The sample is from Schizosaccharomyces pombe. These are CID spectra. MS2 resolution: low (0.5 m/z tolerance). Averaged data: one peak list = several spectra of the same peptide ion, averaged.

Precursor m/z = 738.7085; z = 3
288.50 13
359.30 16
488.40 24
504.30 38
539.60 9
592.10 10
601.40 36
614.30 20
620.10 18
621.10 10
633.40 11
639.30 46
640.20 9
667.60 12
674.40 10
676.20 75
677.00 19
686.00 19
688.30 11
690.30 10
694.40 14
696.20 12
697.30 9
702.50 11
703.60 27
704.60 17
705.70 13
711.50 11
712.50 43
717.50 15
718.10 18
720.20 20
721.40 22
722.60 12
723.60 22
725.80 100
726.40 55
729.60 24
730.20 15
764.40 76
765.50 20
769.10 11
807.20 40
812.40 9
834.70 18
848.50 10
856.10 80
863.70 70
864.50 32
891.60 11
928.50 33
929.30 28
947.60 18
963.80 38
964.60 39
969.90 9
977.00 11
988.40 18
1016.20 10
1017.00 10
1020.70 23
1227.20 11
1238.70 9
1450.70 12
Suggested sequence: NELM[Oxidation]PPPDAEQLVYIEALR
Match probability: 99%
Theoretical neutral mass: 2213.1038 Da
Backbone bonds with an ion: 8 of 18
Order not shown by the fragments: N1-M4, P5-Q11, Y14-I15
Fragment matches:
288.50 13 y2
359.30 16 y3
488.40 24 y4
504.30 38 b4
539.60 9 ?
592.10 10 ?
601.40 36 y5 or b5
614.30 20 ?
620.10 18 b11++
621.10 10 ?
633.40 11 ?
639.30 46 ?
640.20 9 ?
667.60 12 b12-H2O++
674.40 10 ?
676.20 75 b12++
677.00 19 ?
686.00 19 ?
688.30 11 ?
690.30 10 ?
694.40 14 ?
696.20 12 ?
697.30 9 ?
702.50 11 ?
703.60 27 ?
704.60 17 ?
705.70 13 ?
711.50 11 ?
712.50 43 ?
717.50 15 ?
718.10 18 ?
720.20 20 ?
721.40 22 ?
722.60 12 ?
723.60 22 ?
725.80 100 b13++
726.40 55 ?
729.60 24 ?
730.20 15 ?
764.40 76 y6
765.50 20 y6 isotope
769.10 11 ?
807.20 40 b14++ or y14++
812.40 9 ?
834.70 18 ?
848.50 10 ?
856.10 80 y15++
863.70 70 y7
864.50 32 ?
891.60 11 ?
928.50 33 b16++
929.30 28 ?
947.60 18 ?
963.80 38 b17++
964.60 39 ?
969.90 9 ?
977.00 11 ?
988.40 18 ?
1016.20 10 ?
1017.00 10 ?
1020.70 23 b18++
1227.20 11 ?
1238.70 9 b11
1450.70 12 b13